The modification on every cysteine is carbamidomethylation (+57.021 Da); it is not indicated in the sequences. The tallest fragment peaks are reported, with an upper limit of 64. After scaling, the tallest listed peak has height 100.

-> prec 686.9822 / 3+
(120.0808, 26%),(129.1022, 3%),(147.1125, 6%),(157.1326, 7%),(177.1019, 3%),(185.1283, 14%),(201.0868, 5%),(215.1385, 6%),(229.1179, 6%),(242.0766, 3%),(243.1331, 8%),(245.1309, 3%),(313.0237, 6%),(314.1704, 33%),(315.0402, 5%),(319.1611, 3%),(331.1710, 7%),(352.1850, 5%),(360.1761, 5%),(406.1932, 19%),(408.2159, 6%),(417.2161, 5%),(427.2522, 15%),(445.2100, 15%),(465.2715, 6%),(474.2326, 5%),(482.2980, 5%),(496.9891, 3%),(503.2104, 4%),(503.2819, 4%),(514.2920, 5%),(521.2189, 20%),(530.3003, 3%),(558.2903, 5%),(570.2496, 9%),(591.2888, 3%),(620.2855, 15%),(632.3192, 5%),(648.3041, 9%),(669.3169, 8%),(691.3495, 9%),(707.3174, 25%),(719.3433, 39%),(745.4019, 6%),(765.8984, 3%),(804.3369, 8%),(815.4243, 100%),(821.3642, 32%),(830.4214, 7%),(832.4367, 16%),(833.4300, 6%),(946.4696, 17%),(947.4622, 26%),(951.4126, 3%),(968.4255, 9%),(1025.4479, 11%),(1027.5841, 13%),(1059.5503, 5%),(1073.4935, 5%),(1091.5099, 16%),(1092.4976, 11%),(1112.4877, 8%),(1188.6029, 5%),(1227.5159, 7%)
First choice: SSRPYGALDSGFNSVDSGDK
Confidence: 0.99
Theoretical neutral mass: 2057.9290 Da
Error: -2.1 ppm
Explained intensity: 52%
Bond coverage: 15 of 19
Source protein: DISP complex protein LRCH3 (LRCH3, Q96II8)
Position in protein: 302-321
Neutral mass: 2057.925 Da
Order not shown by the fragments: S1-R3, P4-Y5, G18-D19
Peaks accounted for: 147.1125 y1, 319.1611 y3, 406.1932 y4, 521.2189 y5, 620.2855 y6, 707.3174 y7, 821.3642 y8, 968.4255 y9, 1025.4479 y10, 1112.4877 y11, 1227.5159 y12, 331.1710 b3, 591.2888 b5, 648.3041 b6, 719.3433 b7, 360.1761 b7++, 832.4367 b8, 947.4622 b9, 474.2326 b9++, 1091.5099 b11, 129.1022 y1-H2O, 503.2104 y5-H2O, 804.3369 y8-NH3, 951.4126 y9-NH3, 1073.4935 b11-H2O, 691.3495 a7, 157.1326 int AL-CO, 185.1283 int AL, 229.1179 int LD, 120.0808 F immonium

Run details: Species of origin: Homo sapiens. Fragmentation method: HCD.